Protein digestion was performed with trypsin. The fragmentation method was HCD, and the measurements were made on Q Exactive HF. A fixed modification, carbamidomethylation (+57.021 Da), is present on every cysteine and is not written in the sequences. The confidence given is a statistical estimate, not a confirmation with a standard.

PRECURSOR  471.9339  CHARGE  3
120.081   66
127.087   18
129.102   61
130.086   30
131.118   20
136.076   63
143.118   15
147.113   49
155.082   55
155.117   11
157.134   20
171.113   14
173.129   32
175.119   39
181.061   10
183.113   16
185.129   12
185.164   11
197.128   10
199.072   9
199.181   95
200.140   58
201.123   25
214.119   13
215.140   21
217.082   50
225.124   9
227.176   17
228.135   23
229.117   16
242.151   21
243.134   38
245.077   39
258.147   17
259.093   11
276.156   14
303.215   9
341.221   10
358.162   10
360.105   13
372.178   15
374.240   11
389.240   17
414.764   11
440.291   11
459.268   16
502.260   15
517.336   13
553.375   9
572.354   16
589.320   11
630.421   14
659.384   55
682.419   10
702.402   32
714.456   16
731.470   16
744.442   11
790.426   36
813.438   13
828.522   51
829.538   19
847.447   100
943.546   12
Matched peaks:
y1-H2O+: 129.10
y1-NH3+: 130.09
y1+: 147.11
a2+: 199.18
b2+: 227.18
y2-H2O+: 258.15
y2+: 276.16
int(IDE): 358.16
int(DED): 360.11
y3+: 389.24
y7++: 414.76
int(PTLK): 440.29
y4+: 517.34
int(PTLKL): 553.38
y5+: 630.42
int(PTLKLE): 682.42
y6+: 731.47
y7+: 828.52
y8+: 943.55
Rank 1: LIDEDPTLKLEK
Confidence: confident
Theoretical neutral mass: 1412.7763 Da
Precursor error: +2.5 ppm
Explained intensity: 29%
Bonds covered: 9 of 11
Neutral mass: 1412.780 Da